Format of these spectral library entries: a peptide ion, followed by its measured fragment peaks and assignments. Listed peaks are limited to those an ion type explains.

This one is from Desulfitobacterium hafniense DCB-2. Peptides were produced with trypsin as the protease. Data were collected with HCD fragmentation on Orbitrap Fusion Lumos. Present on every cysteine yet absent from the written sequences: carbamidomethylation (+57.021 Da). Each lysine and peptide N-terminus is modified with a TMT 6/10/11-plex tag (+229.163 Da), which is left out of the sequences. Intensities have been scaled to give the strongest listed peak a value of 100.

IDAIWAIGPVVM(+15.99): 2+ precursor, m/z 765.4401
155.083	22	internal-GP
159.093	17	imm. W
166.055	36	y1
169.135	29	internal-PV-CO
197.130	20	internal-PV
201.125	21	y2-CH4SO
230.172	30	cleaved tag
254.152	21	internal-GPV
265.124	46	y2
343.257	12	b1
353.220	6	internal-GPVV
458.286	32	b2
461.247	9	y4
529.323	45	b3
614.412	15	a4
642.408	64	b4
800.494	14	a5
828.488	63	b5
899.526	100	b6
1012.609	26	b7
1069.632	31	b8
ID confidence: 99%

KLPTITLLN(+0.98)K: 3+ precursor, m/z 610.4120
187.145	12	internal-TI-CO
215.140	11	internal-TI
230.172	100	cleaved tag
294.220	34	b1++
350.763	35	b2++
376.279	82	y1
449.814	62	b4++
491.307	63	y2
506.357	35	b5++
547.874	17	b6-H2O++
548.377	22	b6-H2O++ isotope
556.881	44	b6++
557.382	46	b6++ isotope
587.433	28	b1
604.391	63	y3
613.423	18	b7++
672.523	8	a2
700.516	13	b2
717.476	27	y4
727.479	9	b9++
727.982	10	b9++ isotope
728.479	12	b9++ 2nd isotope
818.525	50	y5
898.618	13	b4
931.607	10	y6
1011.709	7	b5
1032.656	7	y7
1129.713	23	y8
1242.798	7	y9
1453.943	5	b9
ID confidence: 99%

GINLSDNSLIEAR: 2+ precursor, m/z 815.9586
158.094	25	y1-NH3
175.120	59	y1
202.084	6	internal-NS
228.136	7	internal-IN
229.131	16	y2-NH3
230.172	100	cleaved tag
246.158	75	y2
259.199	12	a1
287.194	50	b1
297.158	8	internal-NLS-H2O
315.169	13	internal-NLS
372.284	30	a2
375.201	9	y3
400.279	31	b2
430.198	7	internal-NLSD
486.328	8	a3
488.287	9	y4
514.323	48	b3
599.413	20	a4
627.408	36	b4
688.404	8	y6
714.441	19	b5
785.420	15	y7-NH3
802.448	92	y7
806.952	6	precursor-H2O++
807.444	14	precursor-NH3++
829.469	61	b6
917.474	14	y8
943.512	30	b7
1002.547	17	a8
1004.508	33	y9
1012.534	19	b8-H2O
1013.519	11	b8-NH3
1030.544	67	b8
1115.635	14	a9
1117.592	15	y10
1125.624	8	b9-H2O
1143.630	32	b9
1214.609	13	y11-NH3
1231.636	36	y11
1256.717	14	b10
1344.716	8	y12
1385.757	9	b11
ID confidence: 99%

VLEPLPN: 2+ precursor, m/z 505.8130
102.056	2	imm. E
133.062	10	y1
212.105	1	y2-H2O
213.089	24	y2-NH3
227.104	1	internal-EP
230.115	100	y2
230.172	24	cleaved tag
301.246	20	a1
329.242	43	b1
414.332	6	a2
442.327	34	b2
543.375	14	a3
571.370	91	b3
668.424	40	b4
753.513	23	a5
781.508	16	b5
ID confidence: 99%